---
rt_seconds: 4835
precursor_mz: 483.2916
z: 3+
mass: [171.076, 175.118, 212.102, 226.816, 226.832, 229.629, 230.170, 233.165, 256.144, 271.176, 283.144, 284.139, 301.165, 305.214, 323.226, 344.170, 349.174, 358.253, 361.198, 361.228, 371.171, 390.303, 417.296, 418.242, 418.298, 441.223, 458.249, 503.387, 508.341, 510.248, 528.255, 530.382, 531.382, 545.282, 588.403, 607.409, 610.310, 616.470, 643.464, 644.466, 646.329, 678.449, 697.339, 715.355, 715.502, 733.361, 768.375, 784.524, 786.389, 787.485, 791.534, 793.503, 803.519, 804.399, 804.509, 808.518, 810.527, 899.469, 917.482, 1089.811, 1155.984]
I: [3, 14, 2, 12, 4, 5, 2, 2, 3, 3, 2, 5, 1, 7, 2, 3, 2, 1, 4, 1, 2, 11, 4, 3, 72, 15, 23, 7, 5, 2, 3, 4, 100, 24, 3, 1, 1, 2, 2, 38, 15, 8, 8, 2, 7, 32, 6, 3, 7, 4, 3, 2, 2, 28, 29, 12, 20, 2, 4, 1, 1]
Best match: (+304.21)-LILASTSPWR (99%)
Molecular formula: C61[13C]7H111N15[15N]2O17
Precursor error: +0.7 ppm
Intensity explained: 74%
Measured neutral mass: 1446.853 Da
Order taken from the database: none
Assignments: 175.12 = y1, 229.63 = y3^2, 256.14 = internal PW-CO, 284.14 = internal PW, 305.21 = whole tag, 344.17 = y2-NH3, 361.20 = y2, 371.17 = internal SPW, 390.30 = a1, 418.30 = b1, 441.22 = y3-NH3, 458.25 = y3, 503.39 = a2, 528.26 = y4-NH3, 531.38 = b2, 545.28 = y4, 616.47 = a3, 644.47 = b3, 646.33 = y5, 715.36 = y6-H2O, 715.50 = b4, 733.36 = y6, 784.52 = b5-H2O, 786.39 = y7-H2O, 804.40 = y7, 899.47 = y8-H2O, 917.48 = y8

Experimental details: Digested with trypsin. Mass spectrometer used: Orbitrap Fusion Lumos.